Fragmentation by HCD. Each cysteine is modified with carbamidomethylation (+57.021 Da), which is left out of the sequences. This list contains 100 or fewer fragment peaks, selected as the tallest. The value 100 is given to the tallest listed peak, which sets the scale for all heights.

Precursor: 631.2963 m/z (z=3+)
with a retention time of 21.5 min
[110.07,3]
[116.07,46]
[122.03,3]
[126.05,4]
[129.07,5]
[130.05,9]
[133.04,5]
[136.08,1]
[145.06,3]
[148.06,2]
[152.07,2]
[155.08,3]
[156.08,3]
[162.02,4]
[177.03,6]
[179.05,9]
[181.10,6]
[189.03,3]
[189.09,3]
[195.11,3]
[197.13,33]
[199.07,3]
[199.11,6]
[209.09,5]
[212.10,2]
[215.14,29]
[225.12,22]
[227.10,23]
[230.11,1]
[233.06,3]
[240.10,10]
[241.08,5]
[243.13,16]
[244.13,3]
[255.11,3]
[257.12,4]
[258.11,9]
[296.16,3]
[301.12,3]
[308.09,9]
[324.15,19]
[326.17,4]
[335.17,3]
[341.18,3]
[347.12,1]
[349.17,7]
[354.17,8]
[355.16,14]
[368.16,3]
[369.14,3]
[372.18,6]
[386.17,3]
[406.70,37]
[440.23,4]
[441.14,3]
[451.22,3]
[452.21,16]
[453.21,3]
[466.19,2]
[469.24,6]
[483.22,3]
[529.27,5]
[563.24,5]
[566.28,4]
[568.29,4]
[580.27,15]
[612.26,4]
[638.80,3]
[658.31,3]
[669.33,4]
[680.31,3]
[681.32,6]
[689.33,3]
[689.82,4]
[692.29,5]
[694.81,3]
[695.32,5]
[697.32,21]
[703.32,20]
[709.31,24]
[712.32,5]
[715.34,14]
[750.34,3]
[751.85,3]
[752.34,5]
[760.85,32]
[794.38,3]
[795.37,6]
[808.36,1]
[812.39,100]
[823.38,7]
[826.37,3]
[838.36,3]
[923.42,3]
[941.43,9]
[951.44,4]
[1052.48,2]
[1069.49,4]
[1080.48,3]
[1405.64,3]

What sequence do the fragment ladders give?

Precursor: m/z 631.2963; charge: 3+; neutral mass: 1890.867 Da.

The y ladder begins at 19.018 (water plus a proton) and is read from the C-terminus:
y1 116.07: +97.05 = P
y? 529.27: +413.20 = a gap (residues unknown)
y? 658.31: +129.04 = E
y? 715.34: +57.03 = G
y? 812.39: +97.05 = P
y? 941.43: +129.04 = E
y? 1069.49: +128.06 = Q
Remaining mass between the last y ion and MH+: 822.38 = a gap (residues unknown)

From the N-terminus, the b series, with one proton (1.007) as its origin:
b2 243.13: +242.12 = a gap that may be E + L/I, or K + N (this step gives no order)
b3 372.18: +129.05 = E
b5 566.28: +194.10 = a gap that may be G + H, or P + P (this step gives no order)
b6 695.32: +129.04 = E
b7 823.38: +128.06 = Q
b8 951.44: +128.06 = Q
b9 1080.48: +129.04 = E

That gives {242.12}E{194.10}EQQEPGE{413.20}P; these steps do not settle the rest.

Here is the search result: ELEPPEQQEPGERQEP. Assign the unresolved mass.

242.12 = EL (calculated 242.127)
194.10 = PP (calculated 194.106)
413.20 = RQE (calculated 413.202)
Calculated mass 1890.860 Da; observed 1890.867 Da.

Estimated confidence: 99%
Peak identities: y1 at 116.07, y4 at 529.27, y5 at 658.31, y6 at 715.34, y7 at 812.39, y7++ at 406.70, y8 at 941.43, y9 at 1069.49, y12++ at 712.32, y13++ at 760.85, b2 at 243.13, b3 at 372.18, b5 at 566.28, b6 at 695.32, b7 at 823.38, b8 at 951.44, b9 at 1080.48, y2-H2O at 227.10, y3-H2O at 355.16, y6-H2O at 697.32, y6-H2O++ at 349.17, y7-H2O at 794.38, y7-NH3 at 795.37, y8-H2O at 923.42, y12-H2O at 1405.64, y12-H2O++ at 703.32, y13-NH3++ at 752.34, b2-H2O at 225.12, b3-H2O at 354.17, b4-H2O at 451.22, a2 at 215.14, int(PG) at 155.08, int(PP) at 195.11, int(EQ-CO) at 230.11, int(EQ-H2O) at 240.10, int(QQ) at 257.12, int(EQ) at 258.11, int(EPP) at 324.15, int(EQQ-H2O) at 368.16, int(EQQ) at 386.17, int(PGER) at 440.23, int(PPEQ) at 452.21, int(PEQQ) at 483.22, int(PGERQ) at 568.29, int(PPEQQ) at 580.27, int(PEQQE) at 612.26, int(PPEQQE) at 709.31